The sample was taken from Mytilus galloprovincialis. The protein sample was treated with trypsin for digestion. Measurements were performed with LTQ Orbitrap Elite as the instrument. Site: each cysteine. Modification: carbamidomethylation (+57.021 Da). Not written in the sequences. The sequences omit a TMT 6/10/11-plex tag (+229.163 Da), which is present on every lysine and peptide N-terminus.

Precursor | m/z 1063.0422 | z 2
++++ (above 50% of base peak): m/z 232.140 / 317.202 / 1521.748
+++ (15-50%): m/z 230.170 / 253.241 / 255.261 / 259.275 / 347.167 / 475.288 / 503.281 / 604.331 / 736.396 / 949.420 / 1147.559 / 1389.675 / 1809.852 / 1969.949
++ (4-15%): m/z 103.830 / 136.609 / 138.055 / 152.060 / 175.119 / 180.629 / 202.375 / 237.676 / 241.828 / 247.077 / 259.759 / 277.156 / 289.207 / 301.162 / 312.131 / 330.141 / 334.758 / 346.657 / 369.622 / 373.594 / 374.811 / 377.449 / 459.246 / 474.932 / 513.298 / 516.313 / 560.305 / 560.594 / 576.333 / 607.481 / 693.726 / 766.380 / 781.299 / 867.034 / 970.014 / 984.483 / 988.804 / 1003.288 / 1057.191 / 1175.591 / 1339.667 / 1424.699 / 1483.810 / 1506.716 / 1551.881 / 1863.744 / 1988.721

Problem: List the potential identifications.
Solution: SWTPSTGGSGIEYIIN(deam)GR, probability 0.99

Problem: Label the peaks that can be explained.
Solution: y1 175.12 | tag ion 230.17 | y2 232.14 | int(YI) 277.16 | a1 289.21 | b1 317.20 | y3-NH3 330.14 | y3 347.17 | a2 475.29 | b2 503.28 | a3 576.33 | b3 604.33 | y6 736.40 | b10 1147.56 | b12 1389.68 | y14 1424.70 | y15 1521.75

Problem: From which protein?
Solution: Uncharacterized protein (MGAL_10B030373, A0A8B6DR16), residues 1100 to 1117.

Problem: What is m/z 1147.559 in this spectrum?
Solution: m/z 1147.559 is identified as b10, representing the first 10 residues (SWTPSTGGSG), charge 1+.